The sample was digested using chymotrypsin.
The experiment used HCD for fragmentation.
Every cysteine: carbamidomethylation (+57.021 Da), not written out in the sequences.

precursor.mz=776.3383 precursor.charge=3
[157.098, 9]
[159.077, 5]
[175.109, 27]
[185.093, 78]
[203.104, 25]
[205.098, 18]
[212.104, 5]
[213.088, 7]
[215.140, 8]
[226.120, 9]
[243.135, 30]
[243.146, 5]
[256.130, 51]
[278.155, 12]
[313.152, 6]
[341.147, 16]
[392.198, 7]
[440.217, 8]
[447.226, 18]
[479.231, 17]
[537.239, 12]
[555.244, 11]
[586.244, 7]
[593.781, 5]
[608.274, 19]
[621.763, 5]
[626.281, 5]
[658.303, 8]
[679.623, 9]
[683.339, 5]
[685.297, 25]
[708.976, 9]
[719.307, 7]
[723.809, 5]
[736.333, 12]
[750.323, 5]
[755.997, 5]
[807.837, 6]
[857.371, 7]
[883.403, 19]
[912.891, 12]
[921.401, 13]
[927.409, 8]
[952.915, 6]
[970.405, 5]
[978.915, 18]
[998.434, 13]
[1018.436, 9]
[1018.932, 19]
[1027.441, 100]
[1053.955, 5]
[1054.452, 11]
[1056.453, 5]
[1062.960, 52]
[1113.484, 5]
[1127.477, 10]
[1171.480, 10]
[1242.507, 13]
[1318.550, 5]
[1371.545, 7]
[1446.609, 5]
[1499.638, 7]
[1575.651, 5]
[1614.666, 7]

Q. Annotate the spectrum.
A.
ion	m/z
y2 +KM	278.16
y3 +N	392.20
y4 +S	479.23
y5 +E	608.27
y6 +Q	736.33
y7 +F	883.40
y8 +D	998.43
y9 +E	1127.48
y10 +D	1242.51
y11 +E	1371.55
y12 +K	1499.64
y12 2+	750.32
y13 +D	1614.67
y13 2+	807.84
y14 2+ +V	857.37
y15 2+ +Q	921.40
y16 2+ +D	978.92
y17 2+ +P	1027.44
y17 3+	685.30
y18 2+ +A	1062.96
y18 3+	708.98
y19 2+ +T	1113.48
b2 +TT	203.10
y6-NH3	719.31
y15-NH3 2+	912.89
y16-NH3 2+	970.41
y17-H2O 2+	1018.44
y17-NH3 2+	1018.93
y18-H2O 2+	1053.96
y18-NH3 2+	1054.45
b2-H2O	185.09
b3-H2O	256.13
a2	175.11
internal PD	213.09
internal NK	243.15
internal PDQ	341.15
internal PDQV	440.22
internal PDQVD	555.24
internal PDQVDK	683.34

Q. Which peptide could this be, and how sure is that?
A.
#1 TTAPDQVDKEDEDFQESNKM	99%